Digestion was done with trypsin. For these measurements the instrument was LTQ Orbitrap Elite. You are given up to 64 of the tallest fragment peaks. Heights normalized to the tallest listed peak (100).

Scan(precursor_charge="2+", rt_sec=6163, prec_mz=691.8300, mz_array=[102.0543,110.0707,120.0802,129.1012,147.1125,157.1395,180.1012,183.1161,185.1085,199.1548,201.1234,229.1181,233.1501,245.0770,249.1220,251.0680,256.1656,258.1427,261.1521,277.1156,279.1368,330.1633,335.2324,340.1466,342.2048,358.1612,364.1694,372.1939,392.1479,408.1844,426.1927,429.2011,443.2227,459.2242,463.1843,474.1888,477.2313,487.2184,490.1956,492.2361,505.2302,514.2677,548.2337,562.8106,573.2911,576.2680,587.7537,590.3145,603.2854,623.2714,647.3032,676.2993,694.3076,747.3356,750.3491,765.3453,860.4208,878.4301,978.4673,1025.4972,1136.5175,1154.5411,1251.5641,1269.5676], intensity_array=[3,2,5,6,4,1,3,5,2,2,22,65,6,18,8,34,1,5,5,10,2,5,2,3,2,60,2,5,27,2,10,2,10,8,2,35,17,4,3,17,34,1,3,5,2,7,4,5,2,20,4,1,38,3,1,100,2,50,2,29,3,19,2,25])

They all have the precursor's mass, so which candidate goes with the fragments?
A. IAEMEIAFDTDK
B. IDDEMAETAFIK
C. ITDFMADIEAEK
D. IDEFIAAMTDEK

Answer: D

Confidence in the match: 99%
Annotation: 147.1125 is y1, 623.2714 is y5, 694.3076 is y6, 765.3453 is y7, 878.4301 is y8, 1025.4972 is y9, 1154.5411 is y10, 1269.5676 is y11, 229.1181 is b2, 358.1612 is b3, 505.2302 is b4, 129.1012 is y1-H2O, 258.1427 is y2-H2O, 676.2993 is y6-H2O, 747.3356 is y7-H2O, 860.4208 is y8-H2O, 1251.5641 is y11-H2O, 340.1466 is b3-H2O, 487.2184 is b4-H2O, 201.1234 is a2, 330.1633 is a3, 477.2313 is a4, 245.0770 is int. DE, 256.1656 is int. IAA, 392.1479 is int. DEF, 102.0543 is E immonium, 120.0802 is F immonium